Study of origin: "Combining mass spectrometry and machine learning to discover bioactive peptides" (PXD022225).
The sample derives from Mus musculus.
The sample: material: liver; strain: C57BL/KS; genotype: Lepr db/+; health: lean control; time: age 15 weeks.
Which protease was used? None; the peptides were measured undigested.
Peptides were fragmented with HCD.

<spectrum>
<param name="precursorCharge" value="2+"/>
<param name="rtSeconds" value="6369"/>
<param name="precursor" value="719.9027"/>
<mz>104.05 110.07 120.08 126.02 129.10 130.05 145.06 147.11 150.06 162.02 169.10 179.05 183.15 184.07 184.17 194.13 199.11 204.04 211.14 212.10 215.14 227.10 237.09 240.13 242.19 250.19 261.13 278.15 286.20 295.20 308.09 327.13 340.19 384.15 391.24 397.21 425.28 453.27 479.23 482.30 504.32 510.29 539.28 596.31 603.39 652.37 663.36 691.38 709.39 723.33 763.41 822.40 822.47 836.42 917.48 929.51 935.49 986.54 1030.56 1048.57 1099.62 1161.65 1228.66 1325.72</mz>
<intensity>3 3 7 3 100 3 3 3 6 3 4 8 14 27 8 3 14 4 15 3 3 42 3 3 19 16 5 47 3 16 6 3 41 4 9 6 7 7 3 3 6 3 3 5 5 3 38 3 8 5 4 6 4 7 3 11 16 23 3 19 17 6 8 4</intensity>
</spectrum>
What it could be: {"IPELGPNDVLLKM": "99%"}
Modified residues: none | Formula: C65H111N15O19S | Calculated monoisotopic mass: 1437.7901 Da | Precursor mass error: +0.5 ppm | Explained intensity: 62% | Bonds covered: 10 of 12 | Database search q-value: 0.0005 | Residues whose order the peaks leave open: P6-D8
Fragment matches: 150.06 is y1 | 278.15 is y2 | 391.24 is y3 | 504.32 is y4 | 603.39 is y5 | 929.51 is y8 | 986.54 is y9 | 1099.62 is y10 | 1228.66 is y11 | 1325.72 is y12 | 663.36 is y12(2+) | 211.14 is b2 | 340.19 is b3 | 453.27 is b4 | 510.29 is b5 | 836.42 is b8 | 935.49 is b9 | 1048.57 is b10 | 1161.65 is b11 | 261.13 is y2-NH3 | 917.48 is b9-H2O | 1030.56 is b10-H2O | 183.15 is a2 | 425.28 is a4 | 482.30 is a5 | 199.11 is internal-PE-CO | 212.10 is internal-PN | 227.10 is internal-PE | 242.19 is internal-LK | 327.13 is internal-PND | 384.15 is internal-GPND | 397.21 is internal-PELG | 539.28 is internal-PNDVL | 652.37 is internal-PNDVLL | 104.05 is immonium M